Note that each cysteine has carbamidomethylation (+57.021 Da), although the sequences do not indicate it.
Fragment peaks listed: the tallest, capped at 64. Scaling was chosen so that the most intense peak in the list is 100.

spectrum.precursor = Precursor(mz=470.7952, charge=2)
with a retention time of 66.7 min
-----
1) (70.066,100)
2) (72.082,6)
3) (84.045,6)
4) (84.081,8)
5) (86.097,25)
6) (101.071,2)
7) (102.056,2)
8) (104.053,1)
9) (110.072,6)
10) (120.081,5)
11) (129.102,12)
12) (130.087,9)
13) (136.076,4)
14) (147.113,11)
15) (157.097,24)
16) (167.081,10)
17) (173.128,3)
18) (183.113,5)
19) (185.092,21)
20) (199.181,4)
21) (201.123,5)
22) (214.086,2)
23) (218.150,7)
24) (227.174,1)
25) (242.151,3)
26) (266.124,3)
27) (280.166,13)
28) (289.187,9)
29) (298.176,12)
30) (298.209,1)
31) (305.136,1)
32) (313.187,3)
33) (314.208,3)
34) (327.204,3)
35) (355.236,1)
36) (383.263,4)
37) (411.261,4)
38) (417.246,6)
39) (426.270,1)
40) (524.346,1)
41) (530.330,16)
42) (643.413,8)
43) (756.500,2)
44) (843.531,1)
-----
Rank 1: PSLILQAAK, 99%
Modifications: none
Theoretical neutral mass: 939.5753 Da
Precursor mass error: +0.6 ppm
Explained intensity: 89%
Source protein: D-glycero-beta-D-manno-heptose-1,7-bisphosphate 7-phosphatase (gmhB, O25531)
Order taken from the database: none
Peak labels:
  70.066 immonium P
  84.045 immonium Q-NH3
  84.081 immonium K-NH3
  86.097 immonium L/I
  101.071 immonium Q
  129.102 y_1-H2O
  130.087 y_1-NH3
  147.113 y_1
  157.097 a_2
  167.081 b_2-H2O
  185.092 b_2
  199.181 internal LI-CO
  201.123 y_2-NH3
  218.150 y_2
  227.174 internal LI
  242.151 internal LQ
  280.166 b_3-H2O
  289.187 y_3
  298.176 b_3
  313.187 internal LQA
  314.208 internal SLI
  355.236 internal ILQ
  383.263 a_4
  411.261 b_4
  417.246 y_4
  426.270 internal ILQA
  524.346 b_5
  530.330 y_5
  643.413 y_6
  756.500 y_7
  843.531 y_8

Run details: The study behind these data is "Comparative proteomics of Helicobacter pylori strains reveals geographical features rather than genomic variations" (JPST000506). Conditions of this sample: organism: Helicobacter pylori. The proteins had been digested by trypsin.